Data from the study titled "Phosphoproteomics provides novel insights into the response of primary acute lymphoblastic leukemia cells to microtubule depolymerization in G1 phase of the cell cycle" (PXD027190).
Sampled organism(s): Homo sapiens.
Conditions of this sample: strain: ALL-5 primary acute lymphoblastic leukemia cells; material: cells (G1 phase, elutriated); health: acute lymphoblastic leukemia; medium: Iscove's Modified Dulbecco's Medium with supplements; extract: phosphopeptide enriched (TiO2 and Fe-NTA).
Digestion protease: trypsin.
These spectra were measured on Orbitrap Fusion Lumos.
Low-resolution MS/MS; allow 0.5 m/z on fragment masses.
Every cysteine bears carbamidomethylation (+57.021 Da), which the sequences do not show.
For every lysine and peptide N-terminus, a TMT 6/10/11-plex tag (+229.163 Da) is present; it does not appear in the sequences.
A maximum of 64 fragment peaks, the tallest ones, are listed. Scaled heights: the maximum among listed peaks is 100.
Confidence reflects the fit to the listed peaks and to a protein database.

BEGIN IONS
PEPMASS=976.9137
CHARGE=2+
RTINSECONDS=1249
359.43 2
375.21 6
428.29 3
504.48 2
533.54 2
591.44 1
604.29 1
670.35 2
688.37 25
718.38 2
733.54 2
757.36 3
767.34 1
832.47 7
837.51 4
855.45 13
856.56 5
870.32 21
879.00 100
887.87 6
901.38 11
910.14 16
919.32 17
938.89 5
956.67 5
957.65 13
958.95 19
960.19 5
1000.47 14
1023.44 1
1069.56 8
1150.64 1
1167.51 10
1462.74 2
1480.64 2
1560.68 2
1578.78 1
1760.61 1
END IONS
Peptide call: ESSANNS(ph)VS(ph)PSESLR
Est. probability: 99%
Calculated mass: 1951.8128 Da
Mass error: +0.0 ppm
Cleavages seen: 6 of 14
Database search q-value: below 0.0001
From protein: Transducin-like enhancer protein 3 (TLE3, Q04726)
Location: 195-209
Neutral mass: 1951.813 Da
Residues whose order the peaks leave open: E1-A4, S7-V8, P10-E12, S13-R15
Fragment assignments:
  375.21 y3
  428.29 b2-H2O
  604.29 b4
  670.35 y6-H2O
  688.37 y6
  718.38 b5
  757.36 y7-H3PO4
  832.47 b6
  837.51 y7-H2O
  855.45 y7
  901.38 b7-H3PO4
  1000.47 b8-H3PO4
  1023.44 y9-H3PO4
  1167.51 b9-H3PO4
  1480.64 b12-H3PO4
  1560.68 b12-H2O